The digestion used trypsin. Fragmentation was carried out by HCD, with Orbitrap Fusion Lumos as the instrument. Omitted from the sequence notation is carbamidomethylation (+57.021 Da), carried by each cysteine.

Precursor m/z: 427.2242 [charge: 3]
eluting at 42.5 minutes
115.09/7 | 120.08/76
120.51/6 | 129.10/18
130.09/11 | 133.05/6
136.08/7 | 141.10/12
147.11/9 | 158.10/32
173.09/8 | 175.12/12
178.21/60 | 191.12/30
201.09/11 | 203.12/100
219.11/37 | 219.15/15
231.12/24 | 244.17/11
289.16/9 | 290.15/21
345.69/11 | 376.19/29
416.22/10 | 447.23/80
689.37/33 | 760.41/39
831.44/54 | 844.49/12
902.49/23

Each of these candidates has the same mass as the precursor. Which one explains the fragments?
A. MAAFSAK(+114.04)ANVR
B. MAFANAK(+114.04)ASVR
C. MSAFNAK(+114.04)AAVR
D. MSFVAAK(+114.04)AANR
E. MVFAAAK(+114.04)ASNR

E. Ion types: b and y; matched: 1 for A, 1 for B, 1 for C, 2 for D and 10 for E.

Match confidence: 0.99
Peak labels: 203.12 = a2 | 447.23 = y4 | 120.08 = immonium F | 831.44 = y7 | 760.41 = y6 | 219.11 = internal-FA | 689.37 = y5 | 191.12 = internal-FA-CO | 376.19 = y3 | 231.12 = b2 | 902.49 = y8 | 290.15 = internal-FAA | 175.12 = y1 | 416.22 = y7^2 | 289.16 = y2